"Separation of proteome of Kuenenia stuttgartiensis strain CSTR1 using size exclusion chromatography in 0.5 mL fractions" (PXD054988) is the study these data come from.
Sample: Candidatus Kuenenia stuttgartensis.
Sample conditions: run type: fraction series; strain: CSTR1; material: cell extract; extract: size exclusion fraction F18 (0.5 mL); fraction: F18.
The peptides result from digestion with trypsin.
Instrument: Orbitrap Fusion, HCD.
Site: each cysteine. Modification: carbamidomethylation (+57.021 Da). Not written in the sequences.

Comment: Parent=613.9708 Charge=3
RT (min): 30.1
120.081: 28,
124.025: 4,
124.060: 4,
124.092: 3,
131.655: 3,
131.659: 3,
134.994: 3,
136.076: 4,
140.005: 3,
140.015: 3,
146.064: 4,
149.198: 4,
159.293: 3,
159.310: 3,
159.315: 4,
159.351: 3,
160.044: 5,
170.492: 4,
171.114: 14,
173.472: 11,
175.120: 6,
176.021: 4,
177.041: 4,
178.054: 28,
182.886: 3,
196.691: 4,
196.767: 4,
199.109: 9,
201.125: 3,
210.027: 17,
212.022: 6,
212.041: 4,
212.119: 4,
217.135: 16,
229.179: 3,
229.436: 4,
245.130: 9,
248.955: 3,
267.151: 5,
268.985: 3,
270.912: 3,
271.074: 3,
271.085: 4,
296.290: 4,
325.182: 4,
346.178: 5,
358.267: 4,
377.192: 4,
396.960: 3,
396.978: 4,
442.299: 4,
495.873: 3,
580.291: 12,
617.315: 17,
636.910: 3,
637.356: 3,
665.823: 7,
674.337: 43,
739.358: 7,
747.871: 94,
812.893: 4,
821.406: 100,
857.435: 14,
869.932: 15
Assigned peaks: 175.120 y1, 857.435 y6, 617.315 y9++, 674.337 y10++, 747.871 y11++, 821.406 y12++, 869.932 y13++, 199.109 b2, 346.178 b3, 580.291 y8-NH3++, 665.823 y10-NH3++, 739.358 y11-NH3++, 812.893 y12-NH3++, 171.114 a2, 217.135 internal-PF-CO, 245.130 internal-PF, 120.081 imm(F), 136.076 imm(Y)
Peptide: TPFFNGYRPQFYFR - 99%
Modified residues: none | Order not shown by the fragments: G6-R8, P9-F13